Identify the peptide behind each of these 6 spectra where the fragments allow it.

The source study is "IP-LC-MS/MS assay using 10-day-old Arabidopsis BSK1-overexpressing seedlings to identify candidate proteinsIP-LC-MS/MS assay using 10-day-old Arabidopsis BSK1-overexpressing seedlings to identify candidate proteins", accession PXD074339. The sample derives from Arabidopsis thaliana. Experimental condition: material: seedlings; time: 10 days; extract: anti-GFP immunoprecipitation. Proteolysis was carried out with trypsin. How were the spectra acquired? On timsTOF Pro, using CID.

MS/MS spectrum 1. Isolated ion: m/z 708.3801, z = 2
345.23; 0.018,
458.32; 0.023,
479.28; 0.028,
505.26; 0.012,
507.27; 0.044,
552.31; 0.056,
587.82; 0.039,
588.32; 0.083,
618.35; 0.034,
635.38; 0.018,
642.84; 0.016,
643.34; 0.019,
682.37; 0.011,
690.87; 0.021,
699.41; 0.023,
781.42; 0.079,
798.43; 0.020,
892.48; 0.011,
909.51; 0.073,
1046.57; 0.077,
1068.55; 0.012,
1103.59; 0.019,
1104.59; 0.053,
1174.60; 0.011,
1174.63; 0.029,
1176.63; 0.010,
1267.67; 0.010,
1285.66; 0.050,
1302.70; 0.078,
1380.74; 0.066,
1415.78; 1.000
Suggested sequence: LQAGHKYC[Carbamidomethyl]LLGR
Reliability: 0.99
Precursor error: -3.3 ppm; Bonds covered: 8 of 11; Order not fixed by the main ion series: C8-L9, L10-R12
Peak annotations:
mz,ion
345.23,y3
479.28,a5
507.27,b5
587.82,y10^2
618.35,y5
643.34,y11-17^2
781.42,y6
798.43,b7
892.48,y7-17
909.51,y7
1046.57,y8
1103.59,y9
1174.63,y10
1285.66,y11-17
1302.70,y11
1415.78,p

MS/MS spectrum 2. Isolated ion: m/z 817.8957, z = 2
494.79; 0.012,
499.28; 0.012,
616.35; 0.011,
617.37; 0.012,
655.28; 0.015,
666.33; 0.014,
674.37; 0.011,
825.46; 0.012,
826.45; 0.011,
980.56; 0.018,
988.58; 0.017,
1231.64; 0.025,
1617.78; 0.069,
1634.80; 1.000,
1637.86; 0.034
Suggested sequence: C[Carbamidomethyl]KDNHGVHAQEALR
Reliability: 0.60
Peak annotations:
mz,ion
616.35,y5
1231.64,y11

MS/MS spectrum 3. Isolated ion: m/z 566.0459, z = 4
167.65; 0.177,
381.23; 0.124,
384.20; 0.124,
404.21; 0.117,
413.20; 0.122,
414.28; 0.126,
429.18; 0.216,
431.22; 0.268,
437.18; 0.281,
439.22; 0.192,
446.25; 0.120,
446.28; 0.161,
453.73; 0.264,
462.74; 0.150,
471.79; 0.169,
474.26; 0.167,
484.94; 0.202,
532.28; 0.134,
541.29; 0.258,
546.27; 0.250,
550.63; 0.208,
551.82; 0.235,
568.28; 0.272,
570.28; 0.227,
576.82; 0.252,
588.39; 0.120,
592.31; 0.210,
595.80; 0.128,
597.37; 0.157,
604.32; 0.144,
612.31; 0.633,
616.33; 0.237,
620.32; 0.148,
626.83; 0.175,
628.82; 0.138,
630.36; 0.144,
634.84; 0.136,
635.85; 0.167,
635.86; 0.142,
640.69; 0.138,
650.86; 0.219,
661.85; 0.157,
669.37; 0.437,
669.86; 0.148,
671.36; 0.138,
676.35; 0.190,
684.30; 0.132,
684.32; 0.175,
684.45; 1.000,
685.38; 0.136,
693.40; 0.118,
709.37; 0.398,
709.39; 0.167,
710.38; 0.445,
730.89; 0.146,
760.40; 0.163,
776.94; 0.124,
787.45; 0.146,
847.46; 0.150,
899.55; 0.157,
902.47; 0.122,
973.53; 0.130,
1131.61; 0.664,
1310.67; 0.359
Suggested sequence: HWMLDKLGGAFAPKPSSGPHK
Reliability: 0.90
Precursor error: -1.3 ppm; Bonds covered: 7 of 20; Order not fixed by the main ion series: H1-L4, D5-L7, G8-A10, A12-K14, S16-G18, P19-K21
Peak annotations:
mz,ion
381.23,y3
437.18,b3-18
453.73,b7-18^2
462.74,b7^2
546.27,b10-18^2
550.63,b15^3
568.28,b4
576.82,y11^2
612.31,y6
628.82,b11^2
669.37,y14^2
709.37,y7
847.46,y17^2
1310.67,b12-17

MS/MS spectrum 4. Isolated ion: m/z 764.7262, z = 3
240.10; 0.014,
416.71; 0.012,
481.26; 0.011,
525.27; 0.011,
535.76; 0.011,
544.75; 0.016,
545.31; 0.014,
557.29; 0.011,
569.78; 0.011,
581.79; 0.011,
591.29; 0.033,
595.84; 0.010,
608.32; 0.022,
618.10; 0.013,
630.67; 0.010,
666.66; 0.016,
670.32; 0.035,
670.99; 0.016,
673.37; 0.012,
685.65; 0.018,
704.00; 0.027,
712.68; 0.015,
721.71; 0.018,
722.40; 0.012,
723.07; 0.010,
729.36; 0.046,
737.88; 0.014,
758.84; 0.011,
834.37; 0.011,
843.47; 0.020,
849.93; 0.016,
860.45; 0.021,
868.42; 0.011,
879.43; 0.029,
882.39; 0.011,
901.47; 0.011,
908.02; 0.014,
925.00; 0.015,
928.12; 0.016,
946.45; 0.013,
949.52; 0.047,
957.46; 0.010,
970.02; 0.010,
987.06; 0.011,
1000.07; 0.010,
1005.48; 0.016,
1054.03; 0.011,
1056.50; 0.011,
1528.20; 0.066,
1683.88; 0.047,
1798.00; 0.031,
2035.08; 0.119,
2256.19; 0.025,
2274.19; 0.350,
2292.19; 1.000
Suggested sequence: EQHTLIIYDDLSKQAQAYR
Reliability: 0.90
Precursor error: +0.9 ppm; Bonds covered: 7 of 18; Order not fixed by the main ion series: E1-Q2, T4-L5, Y8-D9, D10-Q14, A15-R19
Peak annotations:
mz,ion
240.10,b2-18
557.29,b9^2
591.29,b5-18
608.32,y5
722.40,b6
729.36,y12^2
949.52,y16^2
1683.88,y14
2035.08,y17
2292.19,p

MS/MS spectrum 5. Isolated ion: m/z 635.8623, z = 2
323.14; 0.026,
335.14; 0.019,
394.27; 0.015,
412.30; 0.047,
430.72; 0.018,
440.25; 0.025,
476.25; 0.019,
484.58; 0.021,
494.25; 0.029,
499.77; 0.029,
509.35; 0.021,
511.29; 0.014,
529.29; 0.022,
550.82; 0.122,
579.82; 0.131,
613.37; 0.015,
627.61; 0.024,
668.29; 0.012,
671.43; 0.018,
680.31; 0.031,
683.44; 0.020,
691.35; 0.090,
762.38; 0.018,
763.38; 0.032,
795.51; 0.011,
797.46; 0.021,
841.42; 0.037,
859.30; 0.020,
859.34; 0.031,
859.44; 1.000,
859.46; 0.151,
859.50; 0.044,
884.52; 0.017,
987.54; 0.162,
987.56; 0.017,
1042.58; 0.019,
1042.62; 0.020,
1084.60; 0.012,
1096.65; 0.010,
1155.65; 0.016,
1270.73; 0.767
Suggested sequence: IGLKPATNTAER
Reliability: 0.90
Precursor error: +4.7 ppm; Bonds covered: 6 of 11; Order not fixed by the main ion series: I1-G2, T7-N8, T9-R12
Peak annotations:
mz,ion
412.30,b4
440.25,b9-17^2
476.25,y4
509.35,b5
550.82,y10^2
691.35,y6
762.38,y7
859.44,y8
987.54,y9
1270.73,p

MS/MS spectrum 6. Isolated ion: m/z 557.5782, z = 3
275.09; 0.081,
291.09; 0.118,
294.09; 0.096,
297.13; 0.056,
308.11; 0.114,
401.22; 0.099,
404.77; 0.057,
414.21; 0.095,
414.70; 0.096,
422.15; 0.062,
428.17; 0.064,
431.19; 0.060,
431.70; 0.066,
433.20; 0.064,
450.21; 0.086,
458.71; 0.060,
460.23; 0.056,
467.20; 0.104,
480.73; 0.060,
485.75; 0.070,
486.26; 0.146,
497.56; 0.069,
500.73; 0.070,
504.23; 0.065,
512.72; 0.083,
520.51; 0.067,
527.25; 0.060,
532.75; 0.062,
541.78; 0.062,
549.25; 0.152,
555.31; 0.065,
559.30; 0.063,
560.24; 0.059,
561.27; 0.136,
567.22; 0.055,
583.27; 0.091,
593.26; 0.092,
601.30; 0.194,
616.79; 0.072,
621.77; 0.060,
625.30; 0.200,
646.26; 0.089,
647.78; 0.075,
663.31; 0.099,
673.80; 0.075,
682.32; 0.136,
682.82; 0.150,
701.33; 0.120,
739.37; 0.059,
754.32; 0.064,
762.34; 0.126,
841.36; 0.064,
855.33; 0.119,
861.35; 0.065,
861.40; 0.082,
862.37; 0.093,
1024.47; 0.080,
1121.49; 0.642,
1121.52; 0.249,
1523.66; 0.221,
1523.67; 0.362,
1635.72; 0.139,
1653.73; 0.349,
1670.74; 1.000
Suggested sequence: FC[Carbamidomethyl]NKPYC[Carbamidomethyl]TNHSSR
Reliability: 0.99
Precursor error: +2.3 ppm; Bonds covered: 8 of 12; Order not fixed by the main ion series: T8-N9, H10-R13
Peak annotations:
mz,ion
308.11,b2
422.15,b3
431.19,y7^2
512.72,y8^2
583.27,y5-17
593.26,b9^2
616.79,y10-17^2
625.30,y10^2
673.80,y11-17^2
682.32,y11^2
682.82,y11^2 13C
701.33,y6
762.34,y12^2
861.35,y7
1121.49,y9
1523.66,y12
1670.74,p